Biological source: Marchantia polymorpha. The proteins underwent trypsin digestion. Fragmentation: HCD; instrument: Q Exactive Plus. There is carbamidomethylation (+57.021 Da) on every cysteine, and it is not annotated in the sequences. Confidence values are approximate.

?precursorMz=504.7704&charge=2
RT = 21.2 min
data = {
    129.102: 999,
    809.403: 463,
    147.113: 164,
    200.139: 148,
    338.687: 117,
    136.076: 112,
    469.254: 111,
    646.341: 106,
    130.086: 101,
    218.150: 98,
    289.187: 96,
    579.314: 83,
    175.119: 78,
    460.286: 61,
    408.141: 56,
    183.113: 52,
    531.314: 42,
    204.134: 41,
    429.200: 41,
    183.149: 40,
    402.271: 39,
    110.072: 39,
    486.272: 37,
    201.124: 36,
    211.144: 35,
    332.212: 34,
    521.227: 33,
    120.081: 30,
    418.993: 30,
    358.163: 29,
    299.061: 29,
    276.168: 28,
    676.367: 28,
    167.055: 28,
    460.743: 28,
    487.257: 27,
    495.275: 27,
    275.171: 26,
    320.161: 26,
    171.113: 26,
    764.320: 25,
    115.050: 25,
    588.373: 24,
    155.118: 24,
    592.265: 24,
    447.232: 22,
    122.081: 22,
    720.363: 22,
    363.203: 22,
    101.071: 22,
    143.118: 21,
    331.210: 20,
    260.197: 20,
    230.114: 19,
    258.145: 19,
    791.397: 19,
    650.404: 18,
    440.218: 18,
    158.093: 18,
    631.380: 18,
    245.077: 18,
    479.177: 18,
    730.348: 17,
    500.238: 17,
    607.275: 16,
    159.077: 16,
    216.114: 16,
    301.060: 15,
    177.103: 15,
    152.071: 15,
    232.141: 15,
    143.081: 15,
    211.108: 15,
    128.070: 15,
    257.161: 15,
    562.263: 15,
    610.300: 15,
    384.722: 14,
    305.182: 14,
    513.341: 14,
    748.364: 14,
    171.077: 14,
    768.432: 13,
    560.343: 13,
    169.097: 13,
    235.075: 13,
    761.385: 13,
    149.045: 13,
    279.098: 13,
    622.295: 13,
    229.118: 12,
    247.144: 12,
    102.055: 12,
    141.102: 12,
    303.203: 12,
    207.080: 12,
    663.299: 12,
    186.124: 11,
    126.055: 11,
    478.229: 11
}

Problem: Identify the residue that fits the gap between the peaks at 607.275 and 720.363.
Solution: The gap equals 113.088 and corresponds to leucine or isoleucine (L/I), which has a residue mass of 113.084.

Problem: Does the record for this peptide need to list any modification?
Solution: Negative.

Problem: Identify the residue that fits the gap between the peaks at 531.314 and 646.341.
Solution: The observed gap, 115.027, agrees with the residue mass of aspartate (D), 115.027.

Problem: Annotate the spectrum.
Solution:
102.055 → imm. E
129.102 → y1-H2O+
130.086 → y1-NH3+
136.076 → imm. Y
147.113 → y1+
183.113 → b2-NH3+
200.139 → b2+
201.124 → y2-NH3+
218.150 → y2+
289.187 → y3+
358.163 → int. DEI
363.203 → b3+
402.271 → y4+
408.141 → int. YDE
429.200 → int. DEIA
460.743 → y8-NH3++
469.254 → y8++
478.229 → b4+
521.227 → int. YDEI
531.314 → y5+
607.275 → b5+
646.341 → y6+
720.363 → b6+
791.397 → b7+
809.403 → y7+

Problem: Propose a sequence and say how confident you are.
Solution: {"AKYDEIAAK": "confident, 99%"}